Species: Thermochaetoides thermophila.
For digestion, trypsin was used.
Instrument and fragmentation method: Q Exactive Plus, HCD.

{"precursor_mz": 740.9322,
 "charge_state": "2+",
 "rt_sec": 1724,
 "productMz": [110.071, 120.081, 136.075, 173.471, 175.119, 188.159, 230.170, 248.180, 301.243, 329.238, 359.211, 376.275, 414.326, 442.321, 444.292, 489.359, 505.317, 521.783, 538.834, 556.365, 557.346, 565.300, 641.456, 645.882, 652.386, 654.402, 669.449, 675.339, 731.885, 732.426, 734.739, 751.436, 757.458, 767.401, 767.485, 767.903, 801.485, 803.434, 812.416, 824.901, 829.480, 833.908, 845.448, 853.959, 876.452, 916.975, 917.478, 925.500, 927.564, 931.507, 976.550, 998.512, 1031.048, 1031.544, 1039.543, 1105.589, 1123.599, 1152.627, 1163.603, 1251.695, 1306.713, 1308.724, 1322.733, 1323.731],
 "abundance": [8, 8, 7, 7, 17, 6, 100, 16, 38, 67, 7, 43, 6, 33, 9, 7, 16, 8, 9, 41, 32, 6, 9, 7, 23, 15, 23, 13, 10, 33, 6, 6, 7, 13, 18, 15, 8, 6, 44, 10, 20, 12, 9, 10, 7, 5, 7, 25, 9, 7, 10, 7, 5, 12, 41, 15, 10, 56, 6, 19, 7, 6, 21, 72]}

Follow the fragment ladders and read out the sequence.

A precursor at m/z 740.9322 with charge 2+ means a neutral mass of 1479.850 Da.

With water plus a proton (19.018) as the starting point, the y ladder from the C-terminus reads:
y1 376.275: +357.257 = K(+229.16)
y2 505.317: +129.042 = E
y3 652.386: +147.069 = F
y4 812.416: +160.030 = C(+57.02)
y5 925.500: +113.084 = L/I
y6 1039.543: +114.043 = N
y7 1152.627: +113.084 = L/I
The whole peptide (MH+) lies 328.23 above the last y ion, matching V with the terminal +229.16

Stepping through the b ions from the N-terminus, beginning from a proton (1.007):
b1 329.238: +328.231 = V with the terminal +229.16
b2 442.321: +113.083 = L/I
b3 556.365: +114.044 = N
b4 669.449: +113.084 = L/I
b5 829.480: +160.031 = C(+57.02)
b6 976.550: +147.070 = F
b7 1105.589: +129.039 = E
What is left from the last b ion to MH+ less water: 357.26 = K(+229.16)

The spectrum matches (tmt)-VLNLC(cam)FEK(tmt), whose calculated mass is 1479.853 Da. Caveat: nothing in these steps tells L from I.

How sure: 99%
Fragment matches: F immonium = 120.081 | cleaved tag = 230.170 | a1 = 301.243 | b1 = 329.238 | y1 = 376.275 | a2 = 414.326 | b2 = 442.321 | y2 = 505.317 | b3 = 556.365 | a4 = 641.456 | y3 = 652.386 | b4 = 669.449 | parent-17(2+) = 732.426 | a5 = 801.485 | y4 = 812.416 | b5 = 829.480 | y5 = 925.500 | b6 = 976.550 | y6 = 1039.543 | b7 = 1105.589 | y7 = 1152.627